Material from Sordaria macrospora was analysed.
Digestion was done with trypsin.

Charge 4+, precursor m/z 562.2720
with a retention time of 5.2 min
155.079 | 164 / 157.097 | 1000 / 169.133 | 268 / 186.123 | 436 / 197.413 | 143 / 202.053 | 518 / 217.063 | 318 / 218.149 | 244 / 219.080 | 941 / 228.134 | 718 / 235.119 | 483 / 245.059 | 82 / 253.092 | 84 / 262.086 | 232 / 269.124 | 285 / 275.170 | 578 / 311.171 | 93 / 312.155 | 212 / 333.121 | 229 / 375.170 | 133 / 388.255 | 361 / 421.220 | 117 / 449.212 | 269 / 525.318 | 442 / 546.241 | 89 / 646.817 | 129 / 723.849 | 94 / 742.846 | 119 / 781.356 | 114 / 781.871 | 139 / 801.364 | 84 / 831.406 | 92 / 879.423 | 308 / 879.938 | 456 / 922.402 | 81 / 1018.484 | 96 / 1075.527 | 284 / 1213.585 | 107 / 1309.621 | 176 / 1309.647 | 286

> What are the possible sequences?
GVAM[Oxidation]NPVDHPHGGGNHQHIGKA
Conf.: 0.99

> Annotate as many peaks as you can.
157.097 [b2]; 186.123 [internal GK]; 218.149 [y2]; 219.080 [internal AM[Oxidation]]; 228.134 [b3]; 235.119 [internal HP]; 253.092 [internal DH]; 262.086 [internal M[Oxidation]N]; 275.170 [y3]; 311.171 [b4-CH4SO]; 312.155 [internal PVD]; 333.121 [internal AM[Oxidation]N]; 375.170 [b4]; 388.255 [y4]; 449.212 [internal PVDH]; 525.318 [y5]; 646.817 [y13-NH3²⁺]; 723.849 [y14²⁺]; 879.423 [y17²⁺]; 1075.527 [y11]; 1309.647 [y13]

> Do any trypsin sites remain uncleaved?
1 found, after K21.

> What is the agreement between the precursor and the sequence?
The m/z calculates to 562.2713, so the error is +1.3 ppm.